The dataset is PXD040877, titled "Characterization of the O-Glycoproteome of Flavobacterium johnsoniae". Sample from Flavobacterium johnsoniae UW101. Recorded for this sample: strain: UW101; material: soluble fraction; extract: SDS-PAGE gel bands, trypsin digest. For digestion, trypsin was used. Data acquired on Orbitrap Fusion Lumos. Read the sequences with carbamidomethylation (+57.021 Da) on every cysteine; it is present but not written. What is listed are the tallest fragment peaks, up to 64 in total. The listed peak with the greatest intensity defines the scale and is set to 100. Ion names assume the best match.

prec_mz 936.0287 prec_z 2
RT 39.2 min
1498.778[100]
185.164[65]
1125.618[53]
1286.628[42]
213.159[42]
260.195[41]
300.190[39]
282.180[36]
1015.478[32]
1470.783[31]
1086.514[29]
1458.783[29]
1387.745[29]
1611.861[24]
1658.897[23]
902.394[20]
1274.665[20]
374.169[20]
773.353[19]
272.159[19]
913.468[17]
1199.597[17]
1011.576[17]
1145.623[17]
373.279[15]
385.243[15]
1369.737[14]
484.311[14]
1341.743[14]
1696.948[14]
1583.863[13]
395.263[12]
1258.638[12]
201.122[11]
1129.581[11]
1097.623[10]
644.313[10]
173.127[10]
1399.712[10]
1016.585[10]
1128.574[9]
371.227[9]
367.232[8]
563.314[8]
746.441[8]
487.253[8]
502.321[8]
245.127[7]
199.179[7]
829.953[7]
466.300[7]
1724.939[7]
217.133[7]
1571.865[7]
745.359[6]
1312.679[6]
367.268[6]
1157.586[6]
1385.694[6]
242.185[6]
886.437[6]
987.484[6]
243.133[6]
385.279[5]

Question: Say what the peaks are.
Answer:
m/z 260.195: y2
m/z 373.279: y3
m/z 502.321: y4
m/z 746.441: y6
m/z 1016.585: y8
m/z 1145.623: y9
m/z 1274.665: y10
m/z 1387.745: y11
m/z 1458.783: y12
m/z 1571.865: y13
m/z 1658.897: y14
m/z 829.953: y14(2+)
m/z 213.159: b2
m/z 300.190: b3
m/z 484.311: b5
m/z 1011.576: b9
m/z 1125.618: b10
m/z 563.314: b10(2+)
m/z 1369.737: b12
m/z 1498.778: b13
m/z 1611.861: b14
m/z 1724.939: b15
m/z 242.185: y2-H2O
m/z 282.180: b3-H2O
m/z 395.263: b4-H2O
m/z 466.300: b5-H2O
m/z 185.164: a2
m/z 1097.623: a10
m/z 1341.743: a12
m/z 1470.783: a13
m/z 1583.863: a14
m/z 1696.948: a15
m/z 173.127: int SL-CO
m/z 201.122: int SL
m/z 217.133: int PF-CO
m/z 243.133: int LE
m/z 245.127: int PF
m/z 272.159: int SLA
m/z 371.227: int VSLA
m/z 374.169: int PFE
m/z 385.243: int SLAL
m/z 487.253: int PFEI

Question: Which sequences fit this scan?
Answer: LVSLALEERNPFEIIK
P(correct): 99%

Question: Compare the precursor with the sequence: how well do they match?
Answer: With a calculated m/z of 936.0355, the error comes to -7.2 ppm.

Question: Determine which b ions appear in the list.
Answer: b2, b3, b5, b9, b10, b12, b13, b14 and b15.

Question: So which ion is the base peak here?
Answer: Ion: b13. m/z: 1498.778. Corresponds to the first 13 residues (LVSLALEERNPFE), charge 1+.

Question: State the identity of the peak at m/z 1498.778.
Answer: What appears at m/z 1498.778 is b13, namely the first 13 residues (LVSLALEERNPFE), charge 1+.